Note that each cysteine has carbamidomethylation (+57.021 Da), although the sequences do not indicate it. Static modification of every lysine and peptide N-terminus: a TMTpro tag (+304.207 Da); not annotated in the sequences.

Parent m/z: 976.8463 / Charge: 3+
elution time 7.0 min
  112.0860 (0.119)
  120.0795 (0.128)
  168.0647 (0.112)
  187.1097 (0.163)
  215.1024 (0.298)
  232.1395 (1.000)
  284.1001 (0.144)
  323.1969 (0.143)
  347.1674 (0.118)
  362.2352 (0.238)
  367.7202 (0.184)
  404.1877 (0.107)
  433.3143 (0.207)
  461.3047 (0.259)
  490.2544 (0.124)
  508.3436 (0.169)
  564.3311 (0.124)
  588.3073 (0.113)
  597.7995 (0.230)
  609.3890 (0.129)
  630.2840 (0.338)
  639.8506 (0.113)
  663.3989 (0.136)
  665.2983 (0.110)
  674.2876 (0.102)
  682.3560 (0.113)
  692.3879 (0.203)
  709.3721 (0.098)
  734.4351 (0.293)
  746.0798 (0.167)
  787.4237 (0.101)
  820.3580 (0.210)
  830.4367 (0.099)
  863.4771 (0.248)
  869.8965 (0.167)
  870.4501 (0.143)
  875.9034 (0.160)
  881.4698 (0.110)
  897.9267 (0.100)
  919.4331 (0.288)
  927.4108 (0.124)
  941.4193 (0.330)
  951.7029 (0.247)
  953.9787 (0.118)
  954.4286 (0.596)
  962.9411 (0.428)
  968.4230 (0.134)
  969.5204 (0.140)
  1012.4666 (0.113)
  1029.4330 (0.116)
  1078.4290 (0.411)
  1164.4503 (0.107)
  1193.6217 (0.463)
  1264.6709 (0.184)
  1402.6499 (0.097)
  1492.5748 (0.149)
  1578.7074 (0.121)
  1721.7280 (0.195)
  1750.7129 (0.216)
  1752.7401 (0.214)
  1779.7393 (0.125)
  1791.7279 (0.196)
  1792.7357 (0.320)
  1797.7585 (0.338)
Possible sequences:
1. ATSVAEDQSVASLTAPQTEETGK (confidence 90%)
Calculated monoisotopic mass: 2927.5221 Da | Bond coverage: 8 of 22 | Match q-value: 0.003 | Organism: Homo sapiens | Observed mass: 2927.517 Da | Termini: one end was not made by the enzyme | Stretches of unproven order: A1-S3, D7-T14, P16-E20, G22-K23
Peaks accounted for: 508.3436 = y2; 564.3311 = b3; 609.3890 = y3; 663.3989 = b4; 734.4351 = b5; 863.4771 = b6; 1193.6217 = y8; 1264.6709 = y9

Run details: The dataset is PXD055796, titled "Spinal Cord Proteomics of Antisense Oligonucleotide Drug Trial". Material from Homo sapiens was analysed. The sample: run type: fraction series; material: spinal cord tissue; extract: high-pH reversed-phase peptide fraction; fraction: 54. Proteolysis: trypsin. Mass spectrometer Orbitrap Astral, fragmentation HCD.